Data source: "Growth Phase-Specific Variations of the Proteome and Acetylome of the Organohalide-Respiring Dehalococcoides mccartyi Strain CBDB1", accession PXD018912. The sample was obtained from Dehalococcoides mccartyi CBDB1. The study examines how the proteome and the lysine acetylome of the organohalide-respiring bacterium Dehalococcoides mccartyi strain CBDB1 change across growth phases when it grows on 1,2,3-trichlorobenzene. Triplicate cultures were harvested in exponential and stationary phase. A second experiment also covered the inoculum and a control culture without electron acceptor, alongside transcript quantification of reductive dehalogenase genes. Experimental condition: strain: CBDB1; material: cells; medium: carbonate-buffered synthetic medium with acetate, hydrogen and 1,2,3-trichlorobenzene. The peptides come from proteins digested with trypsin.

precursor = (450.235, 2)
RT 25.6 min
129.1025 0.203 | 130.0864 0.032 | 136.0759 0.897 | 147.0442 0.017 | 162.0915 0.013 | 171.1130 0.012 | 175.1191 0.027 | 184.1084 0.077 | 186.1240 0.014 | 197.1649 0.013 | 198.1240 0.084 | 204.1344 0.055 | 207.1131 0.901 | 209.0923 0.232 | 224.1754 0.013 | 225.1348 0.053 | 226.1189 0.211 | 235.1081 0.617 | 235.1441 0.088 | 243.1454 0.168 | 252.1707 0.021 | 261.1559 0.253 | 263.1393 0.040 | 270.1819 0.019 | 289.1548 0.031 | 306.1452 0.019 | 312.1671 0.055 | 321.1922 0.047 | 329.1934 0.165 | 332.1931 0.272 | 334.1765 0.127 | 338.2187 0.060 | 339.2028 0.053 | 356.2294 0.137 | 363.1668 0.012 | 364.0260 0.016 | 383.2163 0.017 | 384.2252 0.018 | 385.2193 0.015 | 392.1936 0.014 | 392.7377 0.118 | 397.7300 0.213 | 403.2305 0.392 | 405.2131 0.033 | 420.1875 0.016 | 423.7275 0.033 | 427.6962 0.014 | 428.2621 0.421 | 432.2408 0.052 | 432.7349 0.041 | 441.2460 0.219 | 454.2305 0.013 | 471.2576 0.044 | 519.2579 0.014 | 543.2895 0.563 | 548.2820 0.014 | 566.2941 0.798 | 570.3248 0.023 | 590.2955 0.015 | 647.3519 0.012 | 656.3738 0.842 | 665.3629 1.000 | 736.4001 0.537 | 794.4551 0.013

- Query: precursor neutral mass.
  Neutral mass: 898.455 Da; formula: (m/z − 1.00728) × 2.

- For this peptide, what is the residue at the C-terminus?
  K (lysine).

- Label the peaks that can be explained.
  y(2) +GK: 204.1344
y(3) +G: 261.1559
y(4) +A: 332.1931
y(5) +A: 403.2305
y(6) +Y: 566.2941
y(7) +V: 665.3629
y(8) +A: 736.4001
b(2) +YA: 235.1081
b(3) +V: 334.1765
y(1)-H2O: 129.1025
y(1)-NH3: 130.0864
y(2)-H2O: 186.1240
a(2): 207.1131
AV internal: 171.1130
VY-CO internal: 235.1441
VY internal: 263.1393
YAA internal: 306.1452
YAAG internal: 363.1668
AVYA internal: 405.2131
Imm-Y: 136.0759

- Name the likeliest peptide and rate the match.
  YAVYAAGGK
Chance of being right: 99%
Likely interfering peptide: NKLDVPGR/2 at m/z 449.76, with y(1) 175.1191, b(2) 243.1454, y(3) 329.1934, b(3) 356.2294, y(4) 428.2621, b(4) 471.2576, y(5) 543.2895, b(5) 570.3248, y(6) 656.3738